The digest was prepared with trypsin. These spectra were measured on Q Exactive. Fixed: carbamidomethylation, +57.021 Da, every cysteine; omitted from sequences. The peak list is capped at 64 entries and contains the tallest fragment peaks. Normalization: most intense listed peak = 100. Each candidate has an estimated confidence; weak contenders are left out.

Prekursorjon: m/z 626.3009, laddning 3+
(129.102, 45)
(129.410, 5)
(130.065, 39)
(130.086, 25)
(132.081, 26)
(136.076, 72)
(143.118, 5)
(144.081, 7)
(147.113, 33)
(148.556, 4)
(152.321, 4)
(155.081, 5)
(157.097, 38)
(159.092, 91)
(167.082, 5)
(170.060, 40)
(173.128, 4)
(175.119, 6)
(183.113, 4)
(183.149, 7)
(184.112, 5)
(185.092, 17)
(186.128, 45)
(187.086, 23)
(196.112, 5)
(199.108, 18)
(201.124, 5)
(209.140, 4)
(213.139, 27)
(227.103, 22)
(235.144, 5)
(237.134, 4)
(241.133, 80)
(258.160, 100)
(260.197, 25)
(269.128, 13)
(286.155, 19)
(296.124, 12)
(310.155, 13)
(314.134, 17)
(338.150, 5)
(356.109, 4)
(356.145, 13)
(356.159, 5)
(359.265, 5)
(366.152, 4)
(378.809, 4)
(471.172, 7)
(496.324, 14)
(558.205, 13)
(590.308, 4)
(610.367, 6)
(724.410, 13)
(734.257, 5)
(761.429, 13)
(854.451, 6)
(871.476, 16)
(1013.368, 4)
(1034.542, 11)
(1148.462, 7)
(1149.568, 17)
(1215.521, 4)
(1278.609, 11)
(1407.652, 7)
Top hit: WVSPEEDYFNNHVLK (confidence 99%)
Modifications: none
Precursor error: +0.9 ppm
Bonds covered: 12 of 14
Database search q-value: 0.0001
Observed mass: 1875.881 Da
Order not fixed by the main ion series: W1-V2, S3-P4
Assigned peaks: {"y1+": 147.113, "y2+": 260.197, "y3+": 359.265, "y4+": 496.324, "y5+": 610.367, "y6+": 724.410, "y7+": 871.476, "y8+": 1034.542, "y9+": 1149.568, "y10+": 1278.609, "y11+": 1407.652, "b2+": 286.155, "y1-H2O+": 129.102, "y1-NH3+": 130.086, "y7-NH3+": 854.451, "a2+": 258.160, "internal SP-CO": 157.097, "internal SP-H2O": 167.082, "internal SP": 185.092, "internal PE-CO": 199.108, "internal HV-CO": 209.140, "internal PE": 227.103, "internal HV": 237.134, "internal SPE-H2O": 296.124, "internal SPE": 314.134, "internal PEE": 356.145, "internal NNH": 366.152, "internal PEED": 471.172, "Imm-Y": 136.076, "Imm-W": 159.092}